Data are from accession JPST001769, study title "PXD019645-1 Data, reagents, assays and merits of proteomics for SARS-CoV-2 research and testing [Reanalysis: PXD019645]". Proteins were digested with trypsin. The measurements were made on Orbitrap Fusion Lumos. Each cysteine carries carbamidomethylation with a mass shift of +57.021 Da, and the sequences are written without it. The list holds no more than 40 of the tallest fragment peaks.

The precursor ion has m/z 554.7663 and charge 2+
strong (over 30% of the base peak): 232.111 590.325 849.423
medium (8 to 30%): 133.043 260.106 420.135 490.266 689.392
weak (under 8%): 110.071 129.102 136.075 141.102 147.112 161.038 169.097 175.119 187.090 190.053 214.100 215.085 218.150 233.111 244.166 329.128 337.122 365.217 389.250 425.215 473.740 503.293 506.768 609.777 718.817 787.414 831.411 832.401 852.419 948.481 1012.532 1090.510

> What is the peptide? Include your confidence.
1) CVCVSNTIR [0.99]

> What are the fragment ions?
133.043 is a1, 175.119 is y1, 232.111 is a2, 260.106 is b2, 389.250 is y3, 420.135 is b3, 425.215 is y7^2, 503.293 is y4, 590.325 is y5, 689.392 is y6, 831.411 is y7-18, 832.401 is y7-17, 849.423 is y7

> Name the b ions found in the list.
b2 and b3.

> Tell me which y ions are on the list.
y1, y3, y4, y5, y6 and y7.

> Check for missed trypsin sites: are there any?
No missed sites.

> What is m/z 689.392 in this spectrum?
Peak m/z 689.392 -> y6: the last 6 residues (VSNTIR), charge 1+.